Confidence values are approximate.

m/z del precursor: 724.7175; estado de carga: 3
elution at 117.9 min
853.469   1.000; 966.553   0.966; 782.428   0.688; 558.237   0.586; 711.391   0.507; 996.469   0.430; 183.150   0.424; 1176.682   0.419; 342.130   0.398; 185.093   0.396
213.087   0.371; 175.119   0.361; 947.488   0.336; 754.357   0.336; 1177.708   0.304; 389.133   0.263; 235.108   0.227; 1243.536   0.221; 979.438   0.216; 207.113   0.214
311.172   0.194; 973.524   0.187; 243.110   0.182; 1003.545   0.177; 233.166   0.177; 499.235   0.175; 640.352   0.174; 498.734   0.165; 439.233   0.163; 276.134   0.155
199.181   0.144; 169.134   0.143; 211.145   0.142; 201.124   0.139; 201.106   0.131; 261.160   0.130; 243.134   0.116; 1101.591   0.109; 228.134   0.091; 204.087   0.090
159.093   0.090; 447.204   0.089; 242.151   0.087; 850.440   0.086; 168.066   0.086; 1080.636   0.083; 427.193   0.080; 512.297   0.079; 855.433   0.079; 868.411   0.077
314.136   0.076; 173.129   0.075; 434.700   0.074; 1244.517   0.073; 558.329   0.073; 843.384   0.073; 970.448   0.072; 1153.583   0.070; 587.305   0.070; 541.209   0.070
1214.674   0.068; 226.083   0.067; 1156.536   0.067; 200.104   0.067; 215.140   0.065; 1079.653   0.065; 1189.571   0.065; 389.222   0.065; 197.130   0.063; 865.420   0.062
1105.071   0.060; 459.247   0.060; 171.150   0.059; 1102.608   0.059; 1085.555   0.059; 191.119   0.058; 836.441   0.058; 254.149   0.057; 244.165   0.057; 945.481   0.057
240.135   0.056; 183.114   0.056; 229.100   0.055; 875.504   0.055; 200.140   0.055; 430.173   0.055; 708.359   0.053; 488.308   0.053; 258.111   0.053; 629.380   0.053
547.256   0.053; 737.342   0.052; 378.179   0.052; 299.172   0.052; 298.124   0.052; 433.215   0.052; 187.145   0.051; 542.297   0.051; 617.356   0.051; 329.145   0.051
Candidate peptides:
* MPSNQPVNQPILAAAQSLHR | 0.98
Formula: C93H154N30O28S | Cleavages seen: 14 of 19 | Source protein: Vinculin (VCL, P18206) | Protein's organism: Homo sapiens | Residues the ladder does not order: M1-P2, S3-N4, P6-V7, S17-H19
Assigned peaks: 175.119: y1 +R; 512.297: y4 +SLH; 640.352: y5 +Q; 711.391: y6 +A; 782.428: y7 +A; 853.469: y8 +A; 966.553: y9 +L; 1079.653: y10 +I; 1176.682: y11 +P; 229.100: b2 +MP; 430.173: b4 +SN; 558.237: b5 +Q; 754.357: b7 +PV; 868.411: b8 +N; 996.469: b9 +Q; 836.441: y8-NH3; 298.124: b3-H2O; 541.209: b5-NH3; 737.342: b7-NH3; 979.438: b9-NH3; 1189.571: b11-NH3; 201.106: a2; 169.134: internal-PV-CO; 173.129: internal-SL-CO; 183.114: internal-SL-H2O; 183.150: internal-PI-CO; 185.093: internal-PS; 197.130: internal-PV; 200.104: internal-AQ; 201.124: internal-SL; 211.145: internal-PI; 243.110: internal-NQ; 311.172: internal-PVN; 427.193: internal-PSNQ; 439.233: internal-NQPV

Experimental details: The biological source of the sample is Homo sapiens. Sample details: material: colon mucosa biopsy (sigmoid); clinical group: healthy control; method: nanoLC C18, Q Exactive Plus, positive DDA, label-free. Fragmentation | HCD.